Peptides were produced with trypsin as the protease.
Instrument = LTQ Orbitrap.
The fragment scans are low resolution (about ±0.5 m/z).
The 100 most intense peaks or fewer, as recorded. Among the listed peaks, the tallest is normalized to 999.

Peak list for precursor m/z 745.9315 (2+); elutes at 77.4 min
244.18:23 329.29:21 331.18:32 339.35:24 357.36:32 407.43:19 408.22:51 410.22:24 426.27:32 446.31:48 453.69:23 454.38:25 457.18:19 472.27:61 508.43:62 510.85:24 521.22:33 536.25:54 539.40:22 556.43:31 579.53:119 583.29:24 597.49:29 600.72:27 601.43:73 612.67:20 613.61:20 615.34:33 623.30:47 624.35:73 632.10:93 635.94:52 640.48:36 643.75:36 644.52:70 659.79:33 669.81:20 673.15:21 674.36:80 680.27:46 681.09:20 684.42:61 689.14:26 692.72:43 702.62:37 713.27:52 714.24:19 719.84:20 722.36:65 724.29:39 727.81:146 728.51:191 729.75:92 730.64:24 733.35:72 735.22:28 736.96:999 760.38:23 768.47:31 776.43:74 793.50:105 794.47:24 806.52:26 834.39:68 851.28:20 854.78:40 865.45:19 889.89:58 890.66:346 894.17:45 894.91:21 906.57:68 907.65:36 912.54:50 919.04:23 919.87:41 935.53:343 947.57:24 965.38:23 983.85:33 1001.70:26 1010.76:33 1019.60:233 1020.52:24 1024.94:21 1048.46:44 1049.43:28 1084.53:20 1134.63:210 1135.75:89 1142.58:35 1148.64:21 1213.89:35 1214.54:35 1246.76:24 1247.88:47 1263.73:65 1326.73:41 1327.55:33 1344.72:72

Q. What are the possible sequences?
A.
* SGVLDEPTIATILR(+6.02) (prob. 0.99)

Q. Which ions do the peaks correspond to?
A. 244.18: b3+, 329.29: a4+, 339.35: b4-H2O+, 357.36: b4+, 407.43: y3+, 454.38: b5-H2O+, 472.27: b5+, 508.43: y4+, 579.53: y5+, 583.29: b6-H2O+, 601.43: b6+, 680.27: b7-H2O+, 681.09: b7-H2O+ M+1, 736.96: prec-H2O++, 793.50: y7+, 794.47: y7+ M+1, 890.66: y8+, 912.54: b9+, 1001.70: y9-H2O+, 1019.60: y9+, 1020.52: y9+ M+1, 1084.53: b11+, 1134.63: y10+, 1135.75: y10+ M+1, 1247.88: y11+